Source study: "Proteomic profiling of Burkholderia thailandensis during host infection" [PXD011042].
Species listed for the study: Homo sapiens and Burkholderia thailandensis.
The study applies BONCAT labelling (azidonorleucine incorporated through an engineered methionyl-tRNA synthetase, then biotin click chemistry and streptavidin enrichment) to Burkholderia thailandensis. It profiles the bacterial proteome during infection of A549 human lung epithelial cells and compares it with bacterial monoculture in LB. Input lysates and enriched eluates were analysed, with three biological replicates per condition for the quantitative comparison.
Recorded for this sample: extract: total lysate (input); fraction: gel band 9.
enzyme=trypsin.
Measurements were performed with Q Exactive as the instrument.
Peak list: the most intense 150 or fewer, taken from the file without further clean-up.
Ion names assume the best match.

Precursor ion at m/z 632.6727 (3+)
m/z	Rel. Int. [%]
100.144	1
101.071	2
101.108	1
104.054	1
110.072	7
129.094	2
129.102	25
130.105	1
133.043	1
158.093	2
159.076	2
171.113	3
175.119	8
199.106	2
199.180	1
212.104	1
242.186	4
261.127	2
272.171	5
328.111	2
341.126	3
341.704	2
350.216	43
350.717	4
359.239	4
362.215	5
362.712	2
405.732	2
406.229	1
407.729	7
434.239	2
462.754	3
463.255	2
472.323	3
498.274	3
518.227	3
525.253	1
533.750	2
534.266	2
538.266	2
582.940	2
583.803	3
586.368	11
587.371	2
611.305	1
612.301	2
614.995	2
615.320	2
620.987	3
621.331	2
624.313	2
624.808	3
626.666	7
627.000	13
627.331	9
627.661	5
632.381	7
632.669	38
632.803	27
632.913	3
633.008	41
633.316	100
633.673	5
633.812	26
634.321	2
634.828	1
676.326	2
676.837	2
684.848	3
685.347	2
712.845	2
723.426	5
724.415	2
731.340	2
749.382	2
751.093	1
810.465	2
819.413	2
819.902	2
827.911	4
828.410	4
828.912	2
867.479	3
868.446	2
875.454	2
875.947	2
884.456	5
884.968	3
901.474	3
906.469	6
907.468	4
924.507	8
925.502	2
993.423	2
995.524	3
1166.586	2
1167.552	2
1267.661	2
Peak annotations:
y1+	175.119
y3+	359.239
y4+	472.323
y5+	586.368
y6+	723.426
y6++	362.215
y7+	810.465
y7++	405.732
y8+	867.479
y8++	434.239
y9+	924.507
y9++	462.754
y10+	995.524
y10++	498.274
y12+	1166.586
y12++	583.803
y13+	1267.661
y14++	684.848
y17++	827.911
y18++	884.456
b2+	242.186
b9+	901.474
b15++	712.845
y1-NH3+	158.093
y18-H2O++	875.454
y18-NH3++	875.947
a1+	101.108
prec-H2O+++	626.666
prec-NH3+++	627.000
prec+++	632.669
internal GT	159.076
internal LG	171.113
imm Q	101.071
imm H	110.072
y9++ isotope	463.255
y5+ isotope	587.371
prec-NH3+++ isotope	627.331
prec-NH3+++ 2nd isotope	627.661
prec+++ isotope	633.008
y14++ isotope	685.347
y17++ isotope	828.410
y17++ 2nd isotope	828.912
y9+ isotope	925.502
Proposed sequence: KLGTQTTGNAGGSHNIALR (very high, 99%)
Calculated monoisotopic mass: 1894.9973 Da
Error: -0.6 ppm
Explained intensity: 41%
Backbone bonds with an ion: 14 of 18
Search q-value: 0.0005
Precursor neutral mass: 1894.996 Da